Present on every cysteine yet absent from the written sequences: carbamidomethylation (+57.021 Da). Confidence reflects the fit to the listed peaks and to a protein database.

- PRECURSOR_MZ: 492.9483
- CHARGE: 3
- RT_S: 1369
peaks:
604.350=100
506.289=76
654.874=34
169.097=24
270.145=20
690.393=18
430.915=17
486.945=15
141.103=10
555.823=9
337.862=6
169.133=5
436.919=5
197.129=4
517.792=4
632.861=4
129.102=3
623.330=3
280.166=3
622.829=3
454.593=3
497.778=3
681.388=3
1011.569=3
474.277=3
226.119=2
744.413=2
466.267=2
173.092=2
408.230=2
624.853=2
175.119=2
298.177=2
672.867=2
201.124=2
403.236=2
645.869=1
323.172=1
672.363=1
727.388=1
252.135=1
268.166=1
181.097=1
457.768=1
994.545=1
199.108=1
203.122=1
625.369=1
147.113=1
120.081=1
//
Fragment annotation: [(175.119, "y1+"), (744.413, "y7+"), (408.230, "y8++"), (457.768, "y9++"), (1011.569, "y10+"), (506.289, "y10++"), (555.823, "y11++"), (604.350, "y12++"), (403.236, "y12+++"), (654.874, "y13++"), (436.919, "y13+++"), (690.393, "y14++"), (169.097, "b2+"), (270.145, "b3+"), (466.267, "b5+"), (727.388, "y7-NH3+"), (994.545, "y10-NH3+"), (497.778, "y10-NH3++"), (645.869, "y13-H2O++"), (681.388, "y14-H2O++"), (252.135, "b3-H2O+"), (141.103, "a2+"), (486.945, "precursor-H2O+++"), (169.133, "int(PV-CO)"), (173.092, "int(AT)"), (181.097, "int(TP-H2O)"), (197.129, "int(PV)"), (199.108, "int(TP)"), (268.166, "int(PVA)"), (280.166, "int(TPV-H2O)"), (298.177, "int(TPV)")]
Call: PATPVPVAPSSRAAR (99%)
Modifications: none; Chemical formula: C64H109N21O19; Precursor mass error: +1.5 ppm; Share of listed intensity explained: 85%

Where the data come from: Peptide fragmentation: HCD. These are synthetic peptides, not a digest.